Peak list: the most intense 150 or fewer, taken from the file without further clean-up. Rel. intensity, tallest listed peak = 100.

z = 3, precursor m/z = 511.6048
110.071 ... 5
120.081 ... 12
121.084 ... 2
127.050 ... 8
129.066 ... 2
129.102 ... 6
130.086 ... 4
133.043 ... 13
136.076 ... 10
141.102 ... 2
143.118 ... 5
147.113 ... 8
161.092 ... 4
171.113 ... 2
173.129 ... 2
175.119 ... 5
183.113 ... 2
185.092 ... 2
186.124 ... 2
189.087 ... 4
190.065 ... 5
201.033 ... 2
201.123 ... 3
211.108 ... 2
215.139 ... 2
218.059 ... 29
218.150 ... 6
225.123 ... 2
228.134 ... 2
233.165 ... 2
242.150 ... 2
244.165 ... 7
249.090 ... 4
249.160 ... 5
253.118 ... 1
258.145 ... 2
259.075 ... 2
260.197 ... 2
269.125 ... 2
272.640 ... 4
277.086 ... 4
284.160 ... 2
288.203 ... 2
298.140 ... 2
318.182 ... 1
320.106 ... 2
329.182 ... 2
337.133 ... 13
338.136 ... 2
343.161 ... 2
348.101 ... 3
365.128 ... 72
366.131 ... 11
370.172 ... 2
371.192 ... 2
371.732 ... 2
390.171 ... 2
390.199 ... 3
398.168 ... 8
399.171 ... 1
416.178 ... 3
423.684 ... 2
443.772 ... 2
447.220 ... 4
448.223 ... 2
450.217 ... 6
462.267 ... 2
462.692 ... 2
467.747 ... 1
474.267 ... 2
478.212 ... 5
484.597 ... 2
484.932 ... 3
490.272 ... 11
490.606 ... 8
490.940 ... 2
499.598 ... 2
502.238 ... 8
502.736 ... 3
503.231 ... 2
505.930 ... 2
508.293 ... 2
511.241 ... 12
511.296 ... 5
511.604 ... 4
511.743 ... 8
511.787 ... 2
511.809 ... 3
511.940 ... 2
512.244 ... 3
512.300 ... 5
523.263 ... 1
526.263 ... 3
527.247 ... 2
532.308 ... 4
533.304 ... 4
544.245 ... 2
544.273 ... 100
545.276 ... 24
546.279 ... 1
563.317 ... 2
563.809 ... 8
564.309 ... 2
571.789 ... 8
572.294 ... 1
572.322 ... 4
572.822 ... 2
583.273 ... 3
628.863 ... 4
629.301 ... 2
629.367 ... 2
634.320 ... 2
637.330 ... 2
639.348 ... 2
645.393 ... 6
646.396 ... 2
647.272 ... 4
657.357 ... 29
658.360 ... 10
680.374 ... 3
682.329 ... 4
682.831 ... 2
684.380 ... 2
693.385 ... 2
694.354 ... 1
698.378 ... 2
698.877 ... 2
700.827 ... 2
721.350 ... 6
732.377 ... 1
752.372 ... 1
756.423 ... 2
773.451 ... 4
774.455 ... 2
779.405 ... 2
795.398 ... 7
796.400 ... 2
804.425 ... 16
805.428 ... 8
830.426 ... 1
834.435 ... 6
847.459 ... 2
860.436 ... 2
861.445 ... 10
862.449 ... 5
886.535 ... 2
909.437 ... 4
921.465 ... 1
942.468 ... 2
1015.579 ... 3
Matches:
1) M(+15.99)ELQEIQLK(+57.02)EAK [less likely]
2) M(+15.99)EIQEIQLK(+57.02)EAK [less likely]
Mass alone cannot separate the I and L versions.
Observed mass: 1531.793 Da
Fragment annotation for the first candidate:
mz,ion
129.102,y1-H2O
130.086,y1-NH3
147.113,y1
201.123,y2-NH3
218.150,y2
249.090,a2
258.145,y4-NH3++
259.075,b2-H2O
277.086,b2
329.182,y3-H2O
390.171,b3
443.772,y7++
490.272,parent-CH4SO+++
490.606,parent-CH4SO+++ 13C
490.940,parent-CH4SO+++ 13C2
505.930,parent-NH3+++
508.293,y8++
511.604,parent+++
532.308,y4
563.317,y9-H2O++
563.809,y9-NH3++
564.309,y9-NH3++ 13C
572.322,y9++
572.822,y9++ 13C
583.273,b5-CH4SO
628.863,y10++
629.367,y10++ 13C
645.393,y5
646.396,y5 13C
647.272,b5
684.380,y11-H2O++
693.385,y11++
756.423,y6-NH3
773.451,y6
774.455,y6 13C
886.535,y7
1015.579,y8

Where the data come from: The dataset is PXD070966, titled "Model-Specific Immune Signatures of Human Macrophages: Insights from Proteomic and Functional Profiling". The material is from Homo sapiens. Sample conditions: material: PBMC-derived macrophages; treatment: untreated; time: 48 h; medium: RPMI-1640 with 5% human serum and M-CSF. Proteins were cut into peptides with trypsin. Spectra were recorded on Orbitrap Exploris 480 using HCD fragmentation.